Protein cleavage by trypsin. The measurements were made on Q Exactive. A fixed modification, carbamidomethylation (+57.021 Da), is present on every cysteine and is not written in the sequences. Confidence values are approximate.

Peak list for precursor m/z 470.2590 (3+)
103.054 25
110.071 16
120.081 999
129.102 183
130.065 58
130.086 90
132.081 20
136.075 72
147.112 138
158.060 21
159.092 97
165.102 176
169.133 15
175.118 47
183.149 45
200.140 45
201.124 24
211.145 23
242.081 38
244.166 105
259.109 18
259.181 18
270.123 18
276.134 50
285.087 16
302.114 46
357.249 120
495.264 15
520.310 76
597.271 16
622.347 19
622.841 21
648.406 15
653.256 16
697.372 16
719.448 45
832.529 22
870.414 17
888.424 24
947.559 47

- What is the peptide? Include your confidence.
  - FQWDLAKYPIK | near certain, 99%

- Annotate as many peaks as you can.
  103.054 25 none
110.071 16 none
120.081 999 imm F
129.102 183 y1-H2O
130.065 58 none
130.086 90 y1-NH3
132.081 20 none
136.075 72 imm Y
147.112 138 y1
158.060 21 none
159.092 97 imm W
165.102 176 none
169.133 15 none
175.118 47 none
183.149 45 int. PI-CO
200.140 45 int. AK
201.124 24 none
211.145 23 int. PI
242.081 38 none
244.166 105 none
259.109 18 b2-NH3
259.181 18 none
270.123 18 none
276.134 50 b2
285.087 16 none
302.114 46 int. WD
357.249 120 y3
495.264 15 none
520.310 76 y4
597.271 16 none
622.347 19 y10-H2O++
622.841 21 y10-NH3++
648.406 15 y5
653.256 16 none
697.372 16 none
719.448 45 y6
832.529 22 y7
870.414 17 none
888.424 24 none
947.559 47 y8

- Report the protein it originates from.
  V-type proton ATPase subunit C (DPMN_015319, A0A9D4S624), residues 105 to 115.

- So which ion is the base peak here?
  m/z: 120.081 | Ion: imm F | Description: the immonium ion of phenylalanine